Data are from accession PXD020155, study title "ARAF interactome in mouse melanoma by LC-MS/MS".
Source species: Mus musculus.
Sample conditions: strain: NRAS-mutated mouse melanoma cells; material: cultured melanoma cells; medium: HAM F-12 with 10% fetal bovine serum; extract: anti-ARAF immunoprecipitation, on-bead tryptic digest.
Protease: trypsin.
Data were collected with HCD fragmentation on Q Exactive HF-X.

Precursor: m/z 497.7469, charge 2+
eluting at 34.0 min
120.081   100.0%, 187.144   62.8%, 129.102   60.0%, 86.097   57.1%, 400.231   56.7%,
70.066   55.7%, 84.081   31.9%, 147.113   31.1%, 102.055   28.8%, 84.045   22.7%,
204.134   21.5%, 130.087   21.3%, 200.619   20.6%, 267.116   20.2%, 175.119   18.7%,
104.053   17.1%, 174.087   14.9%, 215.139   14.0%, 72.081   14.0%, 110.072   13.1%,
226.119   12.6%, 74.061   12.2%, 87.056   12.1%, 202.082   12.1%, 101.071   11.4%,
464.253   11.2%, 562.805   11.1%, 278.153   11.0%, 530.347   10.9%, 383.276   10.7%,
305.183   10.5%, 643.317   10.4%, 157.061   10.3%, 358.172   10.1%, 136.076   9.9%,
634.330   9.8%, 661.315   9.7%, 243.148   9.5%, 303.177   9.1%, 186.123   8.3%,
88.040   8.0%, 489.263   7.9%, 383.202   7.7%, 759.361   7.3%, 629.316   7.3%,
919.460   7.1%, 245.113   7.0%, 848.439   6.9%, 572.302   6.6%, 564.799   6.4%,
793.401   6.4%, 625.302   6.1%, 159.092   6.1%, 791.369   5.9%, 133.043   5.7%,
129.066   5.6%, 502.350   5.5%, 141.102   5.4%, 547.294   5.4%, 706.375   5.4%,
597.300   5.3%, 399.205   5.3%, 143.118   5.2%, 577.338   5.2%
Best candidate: NSSELSVMK
Certainty: 0.99
Runners-up: n/a
Modifications: none | Error: -0.9 ppm | Source protein: Epidermal growth factor receptor kinase substrate 8 (Eps8, Q08509) | Organism: Mus musculus | Order taken from the database: N1-S2, S6-V7
Assignments: 129.102 y1-H2O, 86.097 imm. L/I, 84.081 imm. K-NH3, 147.113 y1, 102.055 imm. E, 84.045 imm. E-H2O, 130.087 y1-NH3, 104.053 imm. M, 174.087 a2, 72.081 imm. V, 87.056 a1, 202.082 b2, 464.253 y4, 278.153 y2, 706.375 y6, 577.338 y5